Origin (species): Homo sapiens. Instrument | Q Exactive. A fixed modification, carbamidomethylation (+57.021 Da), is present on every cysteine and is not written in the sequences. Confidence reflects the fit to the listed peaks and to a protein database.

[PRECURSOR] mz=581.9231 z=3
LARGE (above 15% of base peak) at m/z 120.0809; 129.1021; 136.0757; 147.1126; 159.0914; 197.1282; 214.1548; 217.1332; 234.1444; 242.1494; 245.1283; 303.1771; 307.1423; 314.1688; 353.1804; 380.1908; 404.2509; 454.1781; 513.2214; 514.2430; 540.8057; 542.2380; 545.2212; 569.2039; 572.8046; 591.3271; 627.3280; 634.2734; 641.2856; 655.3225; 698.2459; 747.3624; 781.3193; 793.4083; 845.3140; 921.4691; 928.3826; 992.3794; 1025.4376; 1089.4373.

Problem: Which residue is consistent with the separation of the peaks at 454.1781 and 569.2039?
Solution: Here the gap is 115.0258, a match for aspartate (D) with its residue mass of 115.0269.

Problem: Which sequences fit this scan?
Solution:
1) M(ox)KEHIPFFEDM(ox)CK: 99%

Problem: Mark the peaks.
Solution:
mz,ion
120.0809,imm. F
129.1021,y1-18
147.1126,y1
307.1423,y2
380.1908,int EHI
454.1781,y3
513.2214,y8-64^2+
514.2430,a4
542.2380,b4
545.2212,y8^2+
569.2039,y4
591.3271,b5-64
627.3280,a5
655.3225,b5
698.2459,y5
781.3193,y6-64
845.3140,y6
928.3826,y7-64
992.3794,y7
1025.4376,y8-64
1089.4373,y8